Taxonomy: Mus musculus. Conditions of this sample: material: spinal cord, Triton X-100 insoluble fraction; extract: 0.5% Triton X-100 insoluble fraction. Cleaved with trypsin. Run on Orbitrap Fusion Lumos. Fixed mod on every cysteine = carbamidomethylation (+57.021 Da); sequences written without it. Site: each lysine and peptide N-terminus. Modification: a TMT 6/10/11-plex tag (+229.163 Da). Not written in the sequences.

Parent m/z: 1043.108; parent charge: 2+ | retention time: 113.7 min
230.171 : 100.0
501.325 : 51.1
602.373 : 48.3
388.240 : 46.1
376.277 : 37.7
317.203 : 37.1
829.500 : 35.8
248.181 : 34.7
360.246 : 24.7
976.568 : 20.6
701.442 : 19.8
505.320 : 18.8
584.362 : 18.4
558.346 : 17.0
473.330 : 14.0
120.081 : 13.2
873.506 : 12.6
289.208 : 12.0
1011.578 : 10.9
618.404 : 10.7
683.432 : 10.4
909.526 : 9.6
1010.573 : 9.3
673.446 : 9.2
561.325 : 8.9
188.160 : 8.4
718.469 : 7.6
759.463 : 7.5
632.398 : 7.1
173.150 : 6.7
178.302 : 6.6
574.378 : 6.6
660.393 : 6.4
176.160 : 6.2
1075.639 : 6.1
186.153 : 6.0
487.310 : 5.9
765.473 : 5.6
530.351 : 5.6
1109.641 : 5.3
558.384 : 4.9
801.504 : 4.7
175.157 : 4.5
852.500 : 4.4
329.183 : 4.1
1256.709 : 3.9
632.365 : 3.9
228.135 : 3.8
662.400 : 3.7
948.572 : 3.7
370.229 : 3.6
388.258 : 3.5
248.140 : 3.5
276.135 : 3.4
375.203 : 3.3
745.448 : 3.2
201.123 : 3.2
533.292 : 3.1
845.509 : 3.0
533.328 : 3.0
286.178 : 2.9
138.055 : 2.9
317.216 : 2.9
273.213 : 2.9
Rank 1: SALTVQFVTGSFIEK (prob. 99%)
Chemical formula: C91[13C]8H159N19[15N]2O27
Calculated mass: 2084.1923 Da
Intensity explained: 78%
Order not fixed by the main ion series: none
Peak annotations: 120.081 [imm(F)], 201.123 [internal-TV], 228.135 [internal-VQ], 230.171 [intact tag], 248.140 [internal-QF-CO], 276.135 [internal-QF], 286.178 [internal-ALT], 289.208 [a1], 317.203 [b1], 329.183 [internal-TVQ], 360.246 [a2], 370.229 [b2-H2O], 375.203 [internal-VQF], 376.277 [y1], 388.240 [b2], 473.330 [a3], 487.310 [y2-H2O], 501.325 [b3], 505.320 [y2], 574.378 [a4], 584.362 [b4-H2O], 602.373 [b4], 618.404 [y3], 673.446 [a5], 683.432 [b5-H2O], 701.442 [b5], 765.473 [y4], 801.504 [a6], 829.500 [b6], 852.500 [y5], 909.526 [y6], 948.572 [a7], 976.568 [b7], 1010.573 [y7], 1011.578 [y7 13C], 1075.639 [b8], 1109.641 [y8], 1256.709 [y9]